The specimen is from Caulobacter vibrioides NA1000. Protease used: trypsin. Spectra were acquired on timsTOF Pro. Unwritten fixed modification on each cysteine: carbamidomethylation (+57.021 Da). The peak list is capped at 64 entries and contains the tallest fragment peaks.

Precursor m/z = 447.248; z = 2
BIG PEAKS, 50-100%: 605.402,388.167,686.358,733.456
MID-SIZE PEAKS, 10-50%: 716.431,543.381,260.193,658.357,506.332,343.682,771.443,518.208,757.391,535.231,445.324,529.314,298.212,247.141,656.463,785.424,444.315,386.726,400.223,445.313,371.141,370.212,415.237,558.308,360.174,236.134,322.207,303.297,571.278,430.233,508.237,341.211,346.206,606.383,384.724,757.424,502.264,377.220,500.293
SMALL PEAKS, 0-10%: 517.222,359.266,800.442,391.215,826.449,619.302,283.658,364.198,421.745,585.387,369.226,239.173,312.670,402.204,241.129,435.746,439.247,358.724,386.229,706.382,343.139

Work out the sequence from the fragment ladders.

The precursor appears at m/z 447.248 with charge 2+; its neutral mass is 892.481 Da.

From a start of water plus a proton (19.018), the y ions read from the C-terminal end:
y2 260.193: +241.175 = a gap consistent with K + L/I
y3 359.266: +99.073 = V
y4 506.332: +147.066 = F
y5 605.402: +99.070 = V
y6 733.456: +128.054 = Q
From the last y ion to the whole peptide (MH+): 160.03 = C(+57.02)

b ions read from the N-terminal end; the starting point is a proton (1.007):
b 388.167: +387.160 = a gap of unknown composition
b 535.231: +147.064 = F
From the end of the b ladder to the whole peptide (MH+, less water): 340.25 = a gap of unknown composition

These singly charged ions give only part of the sequence: CQVFV<241.175>.

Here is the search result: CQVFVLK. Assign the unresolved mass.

LK weighs 241.179, for the gap of 241.175.
The peptide's calculated mass is 892.484 Da.

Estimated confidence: confident, 99%
Fragment annotation:
y2: 260.19
y6-NH3++: 358.72
y3: 359.27
a3: 360.17
b3-NH3: 371.14
b3: 388.17
y4: 506.33
b4-H2O: 517.22
b4-NH3: 518.21
b4: 535.23
y5: 605.40
y6-NH3: 716.43
y6: 733.46
Further peaks fit a co-eluting peptide: TRKGGGEIVALLK, charge 3, m/z 447.94; its peaks: y4 444.32, b5 500.29, y5 543.38, b7 686.36